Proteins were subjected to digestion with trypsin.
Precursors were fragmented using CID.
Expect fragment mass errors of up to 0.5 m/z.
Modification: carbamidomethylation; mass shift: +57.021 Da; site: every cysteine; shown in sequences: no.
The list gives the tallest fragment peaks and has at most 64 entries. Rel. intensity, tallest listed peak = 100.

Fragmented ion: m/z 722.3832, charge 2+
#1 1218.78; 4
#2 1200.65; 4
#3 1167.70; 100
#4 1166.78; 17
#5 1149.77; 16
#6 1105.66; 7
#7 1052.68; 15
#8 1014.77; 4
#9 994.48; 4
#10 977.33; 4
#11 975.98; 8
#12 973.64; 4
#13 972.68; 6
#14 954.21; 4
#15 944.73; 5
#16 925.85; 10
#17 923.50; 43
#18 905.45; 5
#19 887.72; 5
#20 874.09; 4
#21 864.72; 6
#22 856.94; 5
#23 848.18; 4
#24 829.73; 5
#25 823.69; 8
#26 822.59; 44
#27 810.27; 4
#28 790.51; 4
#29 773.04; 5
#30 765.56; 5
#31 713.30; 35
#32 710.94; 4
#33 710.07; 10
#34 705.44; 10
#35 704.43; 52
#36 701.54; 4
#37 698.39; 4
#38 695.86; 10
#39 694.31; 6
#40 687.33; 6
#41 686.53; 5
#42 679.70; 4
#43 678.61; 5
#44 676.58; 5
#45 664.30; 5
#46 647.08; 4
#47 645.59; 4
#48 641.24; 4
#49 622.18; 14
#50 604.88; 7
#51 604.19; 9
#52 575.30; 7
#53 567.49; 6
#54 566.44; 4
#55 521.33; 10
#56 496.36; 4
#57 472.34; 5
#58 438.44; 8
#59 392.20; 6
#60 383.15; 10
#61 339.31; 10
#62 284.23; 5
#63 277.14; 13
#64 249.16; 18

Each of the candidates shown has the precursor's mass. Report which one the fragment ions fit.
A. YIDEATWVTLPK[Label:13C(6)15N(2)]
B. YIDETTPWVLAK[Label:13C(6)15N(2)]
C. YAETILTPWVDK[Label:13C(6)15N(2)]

Which one? B, YIDETTPWVLAK[Label:13C(6)15N(2)]. Per candidate, the matched b and y ions number 7 for A, 13 for B and 2 for C.

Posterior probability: 0.99
Peaks accounted for: a2 (249.16), b2 (277.14), y3 (339.31), b3 (392.20), y4 (438.44), b4 (521.33), b5 (622.18), parent-H2O++ (713.30), y7 (822.59), y7 M+1 (823.69), y8 (923.50), y9 (1052.68), b9 (1105.66), y10-H2O (1149.77), y10 (1167.70), b10-H2O (1200.65), b10 (1218.78)